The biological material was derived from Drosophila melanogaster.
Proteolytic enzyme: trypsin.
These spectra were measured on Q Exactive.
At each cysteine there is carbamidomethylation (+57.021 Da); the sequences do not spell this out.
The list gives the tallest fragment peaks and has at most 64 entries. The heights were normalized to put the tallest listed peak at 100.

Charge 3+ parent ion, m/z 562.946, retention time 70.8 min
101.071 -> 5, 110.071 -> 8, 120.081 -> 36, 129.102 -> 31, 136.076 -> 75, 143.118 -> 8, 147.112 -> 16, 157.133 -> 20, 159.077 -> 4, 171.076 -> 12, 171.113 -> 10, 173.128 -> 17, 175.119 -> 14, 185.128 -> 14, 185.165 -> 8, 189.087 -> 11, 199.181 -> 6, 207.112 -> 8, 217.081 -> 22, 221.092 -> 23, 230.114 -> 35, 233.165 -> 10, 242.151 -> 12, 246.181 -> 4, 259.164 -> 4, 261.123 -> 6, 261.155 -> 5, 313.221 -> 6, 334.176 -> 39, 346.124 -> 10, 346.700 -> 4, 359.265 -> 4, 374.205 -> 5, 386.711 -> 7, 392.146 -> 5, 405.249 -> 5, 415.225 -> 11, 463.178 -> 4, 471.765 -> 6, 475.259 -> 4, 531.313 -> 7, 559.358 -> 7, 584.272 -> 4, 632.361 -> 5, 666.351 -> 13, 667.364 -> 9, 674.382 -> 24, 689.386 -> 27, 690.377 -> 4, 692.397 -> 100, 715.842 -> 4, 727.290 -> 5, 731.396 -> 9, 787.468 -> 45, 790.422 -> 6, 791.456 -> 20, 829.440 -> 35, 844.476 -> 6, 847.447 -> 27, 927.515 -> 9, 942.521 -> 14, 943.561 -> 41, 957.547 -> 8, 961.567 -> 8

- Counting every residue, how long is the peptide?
  A total of 16 residues.

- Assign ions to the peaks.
  136.076 imm(Y); 334.176 int(YLG); 120.081 imm(F); 829.440 y9-H2O; 129.102 y1-H2O; 689.386 y7; 847.447 y9; 217.081 b2; 147.112 y1; 942.521 y10-H2O; 415.225 y9-H2O++; 189.087 a2; 346.124 b3; 531.313 y5; 386.711 y8-H2O++; 790.422 y8; 471.765 y10-H2O++; 727.290 b6; 632.361 y6; 392.146 int(DEF); 359.265 y3; 463.178 int(DEFA); 246.181 y2

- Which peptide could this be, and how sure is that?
  1) TDEFAYLGTGTGDIVK	0.99

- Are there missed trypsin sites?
  Zero missed sites.

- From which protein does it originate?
  Cilia- and flagella-associated protein 52 (CG10064-RA, W8NYV8), residues 234 to 249 (shared; other genes: 2).

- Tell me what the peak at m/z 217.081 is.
  m/z 217.081 is assigned as b2, that is, the first 2 residues (TD), charge 1+.